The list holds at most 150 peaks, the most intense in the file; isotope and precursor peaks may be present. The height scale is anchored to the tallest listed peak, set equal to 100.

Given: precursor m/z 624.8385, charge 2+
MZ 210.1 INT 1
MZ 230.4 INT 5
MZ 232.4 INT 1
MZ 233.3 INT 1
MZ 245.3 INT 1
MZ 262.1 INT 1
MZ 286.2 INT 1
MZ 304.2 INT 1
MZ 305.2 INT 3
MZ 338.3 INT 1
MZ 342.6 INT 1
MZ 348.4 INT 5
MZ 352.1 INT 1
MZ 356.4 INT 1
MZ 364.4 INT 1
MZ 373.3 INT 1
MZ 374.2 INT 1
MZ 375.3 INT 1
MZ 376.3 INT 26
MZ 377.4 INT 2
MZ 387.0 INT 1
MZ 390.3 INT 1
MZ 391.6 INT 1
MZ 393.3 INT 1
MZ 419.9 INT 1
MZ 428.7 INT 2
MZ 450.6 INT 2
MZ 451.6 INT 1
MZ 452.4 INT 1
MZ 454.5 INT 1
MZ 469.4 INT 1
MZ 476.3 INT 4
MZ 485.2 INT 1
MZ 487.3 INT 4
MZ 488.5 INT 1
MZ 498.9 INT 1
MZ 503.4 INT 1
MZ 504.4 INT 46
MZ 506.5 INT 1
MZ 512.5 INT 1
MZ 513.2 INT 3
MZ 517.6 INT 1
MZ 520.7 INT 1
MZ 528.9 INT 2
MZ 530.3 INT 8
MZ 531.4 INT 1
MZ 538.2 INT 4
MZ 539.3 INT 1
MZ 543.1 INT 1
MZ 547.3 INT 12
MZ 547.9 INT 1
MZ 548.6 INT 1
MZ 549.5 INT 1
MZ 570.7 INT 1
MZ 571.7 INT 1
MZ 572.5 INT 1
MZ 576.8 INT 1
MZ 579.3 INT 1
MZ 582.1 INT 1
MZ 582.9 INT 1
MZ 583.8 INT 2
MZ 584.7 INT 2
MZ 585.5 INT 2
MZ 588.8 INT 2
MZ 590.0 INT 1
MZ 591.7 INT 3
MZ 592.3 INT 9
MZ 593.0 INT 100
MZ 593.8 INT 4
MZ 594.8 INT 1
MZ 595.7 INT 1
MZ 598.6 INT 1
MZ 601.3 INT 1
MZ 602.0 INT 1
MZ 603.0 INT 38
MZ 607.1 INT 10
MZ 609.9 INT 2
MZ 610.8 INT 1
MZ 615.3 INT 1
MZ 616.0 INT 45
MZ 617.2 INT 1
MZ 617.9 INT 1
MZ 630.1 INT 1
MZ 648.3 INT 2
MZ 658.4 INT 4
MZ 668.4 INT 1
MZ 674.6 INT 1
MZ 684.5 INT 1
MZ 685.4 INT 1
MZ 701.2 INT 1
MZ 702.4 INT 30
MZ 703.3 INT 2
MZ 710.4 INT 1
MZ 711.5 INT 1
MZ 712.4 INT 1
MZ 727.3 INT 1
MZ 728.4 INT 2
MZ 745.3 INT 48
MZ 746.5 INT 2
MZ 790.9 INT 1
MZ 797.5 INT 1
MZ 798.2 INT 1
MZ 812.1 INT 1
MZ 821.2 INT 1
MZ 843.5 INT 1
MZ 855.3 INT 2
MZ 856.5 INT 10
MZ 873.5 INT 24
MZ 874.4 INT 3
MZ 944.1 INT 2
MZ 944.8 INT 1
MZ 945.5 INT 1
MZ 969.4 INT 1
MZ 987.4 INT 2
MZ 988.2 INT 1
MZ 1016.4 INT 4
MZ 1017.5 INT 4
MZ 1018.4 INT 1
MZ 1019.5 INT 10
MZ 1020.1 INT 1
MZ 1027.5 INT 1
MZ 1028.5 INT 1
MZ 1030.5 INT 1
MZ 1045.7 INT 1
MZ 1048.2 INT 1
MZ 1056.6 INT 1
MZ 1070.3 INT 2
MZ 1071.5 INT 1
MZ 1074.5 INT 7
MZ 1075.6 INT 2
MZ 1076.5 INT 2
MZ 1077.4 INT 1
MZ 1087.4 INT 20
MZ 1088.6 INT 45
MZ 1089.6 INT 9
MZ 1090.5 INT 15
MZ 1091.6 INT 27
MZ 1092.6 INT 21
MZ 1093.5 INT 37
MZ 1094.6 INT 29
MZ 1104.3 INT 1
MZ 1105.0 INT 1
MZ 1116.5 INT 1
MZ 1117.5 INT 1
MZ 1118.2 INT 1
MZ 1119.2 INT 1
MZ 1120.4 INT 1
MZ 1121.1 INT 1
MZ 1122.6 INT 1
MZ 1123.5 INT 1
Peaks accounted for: 348.4 a1, 376.3 b1, 377.4 b1 iso1, 476.3 a2, 487.3 b2-NH3, 504.4 b2, 530.3 y5-NH3, 531.4 y5-NH3 iso1, 547.3 y5, 616.0 precursor-H2O++, 702.4 b4, 703.3 b4 iso1, 728.4 y7-NH3, 745.3 y7, 746.5 y7 iso1, 856.5 b6, 873.5 y8, 874.4 y8 iso1, 1074.5 b8, 1075.6 b8 iso1
Peptide call: [TMTpro]-AQPTPGMSR, secure, 99%
Modified residues: a TMTpro tag on the N-terminus
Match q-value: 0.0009
Source protein: Protein AHNAK2 (AHNAK2, Q8IVF2)
Residues: 440-448
Organism: Homo sapiens
Observed mass: 1247.662 Da

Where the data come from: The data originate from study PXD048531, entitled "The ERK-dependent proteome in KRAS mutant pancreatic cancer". This sample is of Homo sapiens origin. Sample details: material: cultured cells; health: pancreatic ductal adenocarcinoma (KRAS mutant); extract: total peptides (global proteome); multiplexed conditions: SCH772984 1 uM vs vehicle (DMSO), 1 h and 24 h; fraction: 15. The peptides result from digestion with trypsin. The fragmentation method was CID, and the measurements were made on Orbitrap Fusion Lumos. Fragment m/z values are accurate only to about 0.5.